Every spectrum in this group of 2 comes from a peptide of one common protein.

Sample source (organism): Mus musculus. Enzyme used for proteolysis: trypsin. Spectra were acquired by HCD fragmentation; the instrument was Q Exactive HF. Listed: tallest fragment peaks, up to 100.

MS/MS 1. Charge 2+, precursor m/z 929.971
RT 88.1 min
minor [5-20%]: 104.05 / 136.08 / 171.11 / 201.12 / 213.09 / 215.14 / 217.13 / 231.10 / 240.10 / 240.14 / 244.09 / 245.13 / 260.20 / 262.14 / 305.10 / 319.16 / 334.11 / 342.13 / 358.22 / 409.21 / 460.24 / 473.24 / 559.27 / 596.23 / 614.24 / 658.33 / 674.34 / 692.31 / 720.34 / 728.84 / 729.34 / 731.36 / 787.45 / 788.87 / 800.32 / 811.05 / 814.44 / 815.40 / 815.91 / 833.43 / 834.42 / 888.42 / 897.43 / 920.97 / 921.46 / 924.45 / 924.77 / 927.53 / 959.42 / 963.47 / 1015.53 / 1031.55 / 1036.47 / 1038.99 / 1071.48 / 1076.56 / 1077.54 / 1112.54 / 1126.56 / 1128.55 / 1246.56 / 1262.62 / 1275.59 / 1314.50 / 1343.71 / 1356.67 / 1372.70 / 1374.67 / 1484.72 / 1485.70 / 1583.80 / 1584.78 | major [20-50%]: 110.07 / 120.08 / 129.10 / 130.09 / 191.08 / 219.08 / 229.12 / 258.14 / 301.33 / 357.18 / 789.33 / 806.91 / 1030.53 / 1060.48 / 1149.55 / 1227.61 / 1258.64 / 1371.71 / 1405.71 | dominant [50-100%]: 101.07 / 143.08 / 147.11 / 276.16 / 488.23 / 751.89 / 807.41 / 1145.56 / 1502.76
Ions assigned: 147.11 = y1+, 276.16 = y2+, 488.23 = y4+, 559.27 = y5+, 658.33 = y6+, 814.44 = y7+, 927.53 = y8+, 1030.53 = y9+, 1145.56 = y10+, 1258.64 = y11+, 1405.71 = y12+, 1502.76 = y13+, 751.89 = y13++, 815.91 = y14++, 229.12 = b2+, 357.18 = b3+, 1371.71 = b12+, 1583.80 = b14+, 129.10 = y1-H2O+, 130.09 = y1-NH3+, 258.14 = y2-H2O+, 1128.55 = y10-NH3+, 806.91 = y14-H2O++, 807.41 = y14-NH3++, 201.12 = a2+, 1343.71 = a12+, 920.97 = parent-H2O++, 921.46 = parent-NH3++, 171.11 = internal-VA, 213.09 = internal-PD, 217.13 = internal-PF-CO, 244.09 = internal-DQ, 245.13 = internal-PF, 342.13 = internal-PDE, 473.24 = internal-PFID, 101.07 = immonium Q, 120.08 = immonium F
Ranked matches:
- LDQPFIDCIRVAPDEK | secure

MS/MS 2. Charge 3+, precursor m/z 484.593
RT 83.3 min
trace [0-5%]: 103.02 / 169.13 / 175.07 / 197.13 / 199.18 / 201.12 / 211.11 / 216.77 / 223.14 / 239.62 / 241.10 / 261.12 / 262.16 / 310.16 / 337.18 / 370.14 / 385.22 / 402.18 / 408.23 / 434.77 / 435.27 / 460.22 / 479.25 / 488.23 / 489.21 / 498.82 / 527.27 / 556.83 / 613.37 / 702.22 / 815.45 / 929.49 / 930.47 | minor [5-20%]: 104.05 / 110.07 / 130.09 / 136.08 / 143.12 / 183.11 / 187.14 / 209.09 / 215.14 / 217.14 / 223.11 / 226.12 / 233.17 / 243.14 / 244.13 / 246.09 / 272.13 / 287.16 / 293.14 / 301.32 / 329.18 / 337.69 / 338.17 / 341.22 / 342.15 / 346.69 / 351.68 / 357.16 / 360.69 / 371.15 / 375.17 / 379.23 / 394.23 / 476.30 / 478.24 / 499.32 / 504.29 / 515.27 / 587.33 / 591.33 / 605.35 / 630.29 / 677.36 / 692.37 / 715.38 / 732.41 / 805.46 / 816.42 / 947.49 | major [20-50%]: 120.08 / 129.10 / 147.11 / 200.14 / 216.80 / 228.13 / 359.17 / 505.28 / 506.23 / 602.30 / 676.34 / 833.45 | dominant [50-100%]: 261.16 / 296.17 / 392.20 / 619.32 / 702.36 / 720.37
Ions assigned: 147.11 = y1+, 261.16 = y2+, 392.20 = y3+, 505.28 = y4+, 732.41 = y6+, 359.17 = b3+, 506.23 = b4+, 619.32 = b5+, 310.16 = b5++, 720.37 = b6+, 360.69 = b6++, 833.45 = b7+, 947.49 = b8+, 129.10 = y1-H2O+, 130.09 = y1-NH3+, 243.14 = y2-H2O+, 244.13 = y2-NH3+, 375.17 = y3-NH3+, 715.38 = y6-NH3+, 488.23 = b4-H2O+, 489.21 = b4-NH3+, 602.30 = b5-NH3+, 702.36 = b6-H2O+, 351.68 = b6-H2O++, 815.45 = b7-H2O+, 816.42 = b7-NH3+, 408.23 = b7-H2O++, 929.49 = b8-H2O+, 930.47 = b8-NH3+, 175.07 = a2+, 478.24 = a4+, 591.33 = a5+, 692.37 = a6+, 805.46 = a7+, 187.14 = internal-LT-CO, 197.13 = internal-LT-H2O, 200.14 = internal-LN-CO, 215.14 = internal-LT, 228.13 = internal-LN, 246.09 = internal-MN, 329.18 = internal-TLN, 341.22 = internal-LNI, 504.29 = internal-SRFL, 104.05 = immonium M, 120.08 = immonium F
Ranked matches:
- DSRFLTLNIMNK | secure

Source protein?
Prolyl endopeptidase-like (Prepl, Q8C167).

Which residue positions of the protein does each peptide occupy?
LDQPFIDCIRVAPDEK (151-166), DSRFLTLNIMNK (259-270).

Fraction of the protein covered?
4% (28 of 725 residues).